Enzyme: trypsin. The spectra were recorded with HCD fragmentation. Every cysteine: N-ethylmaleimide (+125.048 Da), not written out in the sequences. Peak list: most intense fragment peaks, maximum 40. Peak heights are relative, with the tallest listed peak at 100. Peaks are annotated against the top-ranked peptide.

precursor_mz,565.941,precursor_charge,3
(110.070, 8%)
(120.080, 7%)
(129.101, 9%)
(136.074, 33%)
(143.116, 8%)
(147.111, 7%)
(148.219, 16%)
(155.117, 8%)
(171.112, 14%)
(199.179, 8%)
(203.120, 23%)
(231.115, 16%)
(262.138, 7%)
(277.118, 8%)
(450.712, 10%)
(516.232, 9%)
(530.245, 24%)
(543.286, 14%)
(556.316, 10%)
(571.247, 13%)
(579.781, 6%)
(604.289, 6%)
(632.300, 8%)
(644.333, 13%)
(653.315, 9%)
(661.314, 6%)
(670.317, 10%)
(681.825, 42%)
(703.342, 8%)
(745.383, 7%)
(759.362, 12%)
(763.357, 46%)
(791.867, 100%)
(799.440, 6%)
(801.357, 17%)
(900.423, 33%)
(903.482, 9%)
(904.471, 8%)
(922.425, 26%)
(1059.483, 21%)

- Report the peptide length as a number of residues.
  The peptide is 15 residues long.

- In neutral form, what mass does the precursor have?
  Result 1694.801 Da; calc: (m/z − 1.00728) × 3.

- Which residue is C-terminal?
  Residue: arginine (R).

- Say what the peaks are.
  110.07 = imm H; 120.08 = imm F; 136.07 = imm Y; 143.12 = a2; 171.11 = b2; 530.25 = y9++; 543.29 = y5; 579.78 = y10++; 644.33 = y6; 653.32 = y11++; 681.83 = y12++; 759.36 = y7; 763.36 = y13++; 791.87 = y14++; 922.43 = y8; 1059.48 = y9

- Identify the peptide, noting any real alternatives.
    LGYGFVHYDTPEAAR: 0.99

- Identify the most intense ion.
  At m/z 791.867: y14++, corresponding to the last 14 residues (GYGFVHYDTPEAAR), charge 2+.

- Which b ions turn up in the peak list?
  b2.

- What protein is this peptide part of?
  Polyadenylate-binding protein (Rt10032_c11g4645, A0A511KJR3, Rhodotorula toruloides), residues 201 to 215 (not unique: other genes encoding it, 3).

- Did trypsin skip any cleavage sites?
  None present.